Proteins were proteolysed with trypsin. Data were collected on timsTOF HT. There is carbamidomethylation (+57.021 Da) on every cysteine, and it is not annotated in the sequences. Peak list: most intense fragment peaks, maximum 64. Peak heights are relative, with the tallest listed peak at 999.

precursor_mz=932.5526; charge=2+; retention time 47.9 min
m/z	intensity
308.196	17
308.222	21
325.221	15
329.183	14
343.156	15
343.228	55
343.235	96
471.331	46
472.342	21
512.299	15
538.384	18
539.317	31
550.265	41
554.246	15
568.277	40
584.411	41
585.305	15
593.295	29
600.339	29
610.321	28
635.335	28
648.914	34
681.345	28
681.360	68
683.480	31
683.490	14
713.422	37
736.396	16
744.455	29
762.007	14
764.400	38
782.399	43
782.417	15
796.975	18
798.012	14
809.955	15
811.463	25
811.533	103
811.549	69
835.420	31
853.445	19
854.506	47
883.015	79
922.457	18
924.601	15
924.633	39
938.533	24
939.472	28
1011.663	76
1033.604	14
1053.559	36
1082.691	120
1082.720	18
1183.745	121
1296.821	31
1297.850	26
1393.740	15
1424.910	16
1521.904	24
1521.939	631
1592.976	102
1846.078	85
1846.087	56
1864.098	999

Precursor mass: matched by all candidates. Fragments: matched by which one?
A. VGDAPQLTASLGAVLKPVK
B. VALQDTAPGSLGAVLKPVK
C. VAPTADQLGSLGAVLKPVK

Choose A, VGDAPQLTASLGAVLKPVK. Totals of matched b and y ions: 24 for A, 11 for B and 11 for C.

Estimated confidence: 99%
Peaks accounted for: y3-18 (325.22), int ASLG (329.18), b4 (343.16), y3 (343.24), y4 (471.33), b6-18 (550.27), b6 (568.28), y5 (584.41), y13(2+) (648.91), b7 (681.36), y6 (683.48), b8-18 (764.40), b8 (782.40), y16(2+) (796.98), b17(2+) (809.96), y8 (811.53), b9-18 (835.42), b9 (853.45), y17(2+) (854.51), y18(2+) (883.02), b10-18 (922.46), y9 (924.63), y10 (1011.66), b11 (1053.56), y11 (1082.69), y12 (1183.75), y13 (1296.82), y14 (1424.91), y15 (1521.94), y16 (1592.98), parent (1864.10)